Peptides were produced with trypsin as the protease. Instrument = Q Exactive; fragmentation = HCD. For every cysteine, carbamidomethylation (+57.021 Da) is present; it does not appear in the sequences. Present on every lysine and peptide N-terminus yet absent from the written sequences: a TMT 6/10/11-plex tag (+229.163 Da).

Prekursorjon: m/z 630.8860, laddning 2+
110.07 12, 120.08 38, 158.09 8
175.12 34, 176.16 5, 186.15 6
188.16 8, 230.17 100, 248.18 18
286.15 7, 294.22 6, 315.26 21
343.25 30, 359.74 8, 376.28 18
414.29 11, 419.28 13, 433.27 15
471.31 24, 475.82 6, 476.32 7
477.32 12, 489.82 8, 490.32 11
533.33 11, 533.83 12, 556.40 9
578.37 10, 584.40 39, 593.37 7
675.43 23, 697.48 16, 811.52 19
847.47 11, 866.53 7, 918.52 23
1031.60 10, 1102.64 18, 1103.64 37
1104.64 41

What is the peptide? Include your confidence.
1. LAGIINFQR (99%)

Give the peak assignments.
y1+ 175.12
y7+ 847.47
y8+ 918.52
b1+ 343.25
b2+ 414.29
b3+ 471.31
b4+ 584.40
b5+ 697.48
b6+ 811.52
y1-NH3+ 158.09
y2-NH3+ 286.15
a1+ 315.26
a4+ 556.40
immonium F 120.08
cleaved tag 230.17

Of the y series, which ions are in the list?
y1, y7 and y8.

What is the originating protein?
26S proteasome non-ATPase regulatory subunit 12 (PSMD12, O00232), residues 409 to 417.